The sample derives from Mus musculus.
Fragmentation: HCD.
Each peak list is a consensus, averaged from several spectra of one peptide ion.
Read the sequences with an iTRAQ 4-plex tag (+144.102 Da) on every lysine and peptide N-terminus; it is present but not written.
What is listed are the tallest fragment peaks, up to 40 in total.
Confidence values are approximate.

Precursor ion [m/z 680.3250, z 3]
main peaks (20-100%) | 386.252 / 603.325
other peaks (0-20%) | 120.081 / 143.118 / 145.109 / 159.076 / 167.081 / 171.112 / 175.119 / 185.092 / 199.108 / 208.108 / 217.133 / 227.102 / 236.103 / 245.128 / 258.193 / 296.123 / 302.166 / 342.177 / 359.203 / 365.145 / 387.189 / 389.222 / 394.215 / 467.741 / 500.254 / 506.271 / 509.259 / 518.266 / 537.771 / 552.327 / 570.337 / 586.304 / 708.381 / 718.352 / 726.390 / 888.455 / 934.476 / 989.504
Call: LQPSSS(+79.97)PETGLDPFPSR
ID confidence: leaning
Next best: LQPSS(+79.97)SPETGLDPFPSR, doubtful
Localization is not certain.
Protein: Ataxin-2-like protein (Atxn2l, Q7TQH0)
Residues: 557-573
Peaks accounted for (top candidate): immonium F (120.08), int. GL-CO (143.12), tag ion (145.11), int. TG (159.08), int. PS-H2O (167.08), int. GL (171.11), y1 (175.12), int. PS (185.09), int. PE-CO (199.11), int. PF-CO (217.13), int. PE (227.10), int. PF (245.13), b1 (258.19), y5^2 (302.17), y3-NH3 (342.18), y3 (359.20), b2 (386.25), int. TGLD (387.19), y4 (506.27), b4-H2O (552.33), b4 (570.34), y5-NH3 (586.30), y5 (603.33), y6 (718.35), b6-H3PO4 (726.39), y8 (888.46), y9 (989.50)